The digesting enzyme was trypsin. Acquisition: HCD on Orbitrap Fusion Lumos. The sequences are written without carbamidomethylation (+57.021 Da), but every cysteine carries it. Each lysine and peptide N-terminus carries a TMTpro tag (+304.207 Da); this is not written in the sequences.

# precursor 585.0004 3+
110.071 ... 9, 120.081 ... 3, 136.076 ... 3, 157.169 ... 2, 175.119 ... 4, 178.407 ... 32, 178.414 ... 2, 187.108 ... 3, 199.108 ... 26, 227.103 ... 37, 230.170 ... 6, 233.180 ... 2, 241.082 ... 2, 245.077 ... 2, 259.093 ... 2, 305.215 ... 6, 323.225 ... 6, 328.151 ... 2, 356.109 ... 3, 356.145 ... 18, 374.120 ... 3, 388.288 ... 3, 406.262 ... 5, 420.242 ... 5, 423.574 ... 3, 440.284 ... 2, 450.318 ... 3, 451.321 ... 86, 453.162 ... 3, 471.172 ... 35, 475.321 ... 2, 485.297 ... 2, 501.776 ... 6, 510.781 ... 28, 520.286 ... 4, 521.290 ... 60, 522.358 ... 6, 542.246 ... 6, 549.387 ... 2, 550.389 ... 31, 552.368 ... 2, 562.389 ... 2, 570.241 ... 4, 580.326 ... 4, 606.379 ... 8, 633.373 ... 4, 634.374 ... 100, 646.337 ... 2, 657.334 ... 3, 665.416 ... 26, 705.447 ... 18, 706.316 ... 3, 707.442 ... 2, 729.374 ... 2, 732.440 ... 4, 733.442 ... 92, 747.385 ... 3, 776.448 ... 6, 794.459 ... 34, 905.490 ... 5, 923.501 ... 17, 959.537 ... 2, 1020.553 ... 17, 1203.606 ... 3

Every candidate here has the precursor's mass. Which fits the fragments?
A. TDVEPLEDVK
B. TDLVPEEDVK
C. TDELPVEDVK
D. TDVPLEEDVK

TDLVPEEDVK, listed as B.

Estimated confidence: confident, 99%
What each peak is:
  199.108 PE-28 internal
  227.103 PE internal
  241.082 EE-18 internal
  245.077 ED internal
  259.093 EE internal
  305.215 intact tag
  356.109 EED-18 internal
  356.145 PEE internal
  374.120 EED internal
  406.262 b_1
  451.321 y_1
  471.172 PEED internal
  501.776 y_6-18^2+
  510.781 y_6^2+
  521.290 b_2
  550.389 y_2
  570.241 PEEDV internal
  606.379 a_3
  634.374 b_3
  665.416 y_3
  705.447 a_4
  733.442 b_4
  776.448 y_4-18
  794.459 y_4
  905.490 y_5-18
  923.501 y_5
  959.537 b_6
  1020.553 y_6
  1203.606 b_8